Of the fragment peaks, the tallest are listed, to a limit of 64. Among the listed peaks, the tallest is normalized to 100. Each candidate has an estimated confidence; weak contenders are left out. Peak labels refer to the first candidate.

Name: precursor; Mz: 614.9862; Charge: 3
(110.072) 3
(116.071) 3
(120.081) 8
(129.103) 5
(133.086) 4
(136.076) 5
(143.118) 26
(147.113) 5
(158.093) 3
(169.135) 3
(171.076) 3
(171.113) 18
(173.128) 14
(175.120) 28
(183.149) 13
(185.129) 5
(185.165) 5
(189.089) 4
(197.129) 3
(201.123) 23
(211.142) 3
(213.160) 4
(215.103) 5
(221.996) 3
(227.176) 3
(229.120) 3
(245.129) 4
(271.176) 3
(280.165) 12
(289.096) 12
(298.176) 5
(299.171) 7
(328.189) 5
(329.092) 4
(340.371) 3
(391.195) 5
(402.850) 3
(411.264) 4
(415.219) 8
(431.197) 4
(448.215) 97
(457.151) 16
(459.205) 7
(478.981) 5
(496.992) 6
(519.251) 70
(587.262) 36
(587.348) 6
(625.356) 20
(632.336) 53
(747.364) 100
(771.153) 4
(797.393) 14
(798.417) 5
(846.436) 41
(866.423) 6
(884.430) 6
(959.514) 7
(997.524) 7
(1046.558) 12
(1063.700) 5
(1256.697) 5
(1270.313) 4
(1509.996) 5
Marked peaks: 175.120 is y1 | 391.195 is y3 | 448.215 is y4 | 519.251 is y5 | 632.336 is y6 | 747.364 is y7 | 846.436 is y8 | 959.514 is y9 | 1046.558 is y10 | 1256.697 is y12 | 171.113 is b2 | 299.171 is b3 | 459.205 is b4 | 587.262 is b6 | 797.393 is b8 | 884.430 is b9 | 997.524 is b10 | 158.093 is y1-NH3 | 866.423 is b9-H2O | 143.118 is a2 | 271.176 is a3 | 173.128 is int. LS-CO | 183.149 is int. PL-CO | 185.129 is int. LA | 185.165 is int. LV-CO | 201.123 is int. LS | 211.142 is int. PL | 213.160 is int. LV | 215.103 is int. VD | 229.120 is int. DL | 280.165 is int. PLS-H2O | 289.096 is int. QC(cam) | 298.176 is int. PLS | 328.189 is int. LVD | 415.219 is int. SLVD | 625.356 is int. PLSLVD
Candidate sequences:
  GLQC(cam)GAPLSLVDLAGSER 99%
Mods: carbamidomethylation on C4
Calculated monoisotopic mass: 1841.9305 Da
Mass error: +3.4 ppm
Share of listed intensity explained: 84%
Bond coverage: 13 of 17
Neutral mass: 1841.937 Da

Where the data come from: organism=Homo sapiens. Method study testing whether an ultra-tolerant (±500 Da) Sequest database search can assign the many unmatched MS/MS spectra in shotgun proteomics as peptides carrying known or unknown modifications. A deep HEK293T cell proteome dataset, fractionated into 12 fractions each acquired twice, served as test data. Proteins were cut into peptides with trypsin. Fragmentation | HCD.